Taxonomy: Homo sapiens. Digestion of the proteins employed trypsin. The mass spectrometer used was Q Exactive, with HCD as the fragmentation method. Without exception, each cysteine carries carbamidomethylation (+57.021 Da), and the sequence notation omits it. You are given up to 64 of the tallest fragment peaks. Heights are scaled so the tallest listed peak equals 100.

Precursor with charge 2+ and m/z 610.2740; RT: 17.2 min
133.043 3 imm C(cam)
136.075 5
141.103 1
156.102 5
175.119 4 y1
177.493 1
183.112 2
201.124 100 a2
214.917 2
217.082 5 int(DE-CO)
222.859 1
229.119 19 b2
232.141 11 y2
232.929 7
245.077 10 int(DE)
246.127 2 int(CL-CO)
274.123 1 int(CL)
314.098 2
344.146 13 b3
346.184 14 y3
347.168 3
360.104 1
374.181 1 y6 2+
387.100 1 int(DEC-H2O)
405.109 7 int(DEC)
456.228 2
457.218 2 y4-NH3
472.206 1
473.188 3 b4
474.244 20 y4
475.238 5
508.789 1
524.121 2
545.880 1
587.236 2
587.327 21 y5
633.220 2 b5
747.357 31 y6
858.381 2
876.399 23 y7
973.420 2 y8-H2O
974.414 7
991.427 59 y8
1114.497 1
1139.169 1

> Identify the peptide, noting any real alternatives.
{"DIDECLQNGR": "almost certain"}

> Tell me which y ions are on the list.
y1, y2, y3, y4, y5, y6, y7 and y8.

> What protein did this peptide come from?
Fibrillin-1 (FBN1, P35555), residues 530 to 539.

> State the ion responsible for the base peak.
The peak at m/z 201.124 is the ion a2, which here means the first 2 residues (DI), charge 1+, minus CO.

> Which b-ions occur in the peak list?
b2, b3, b4 and b5.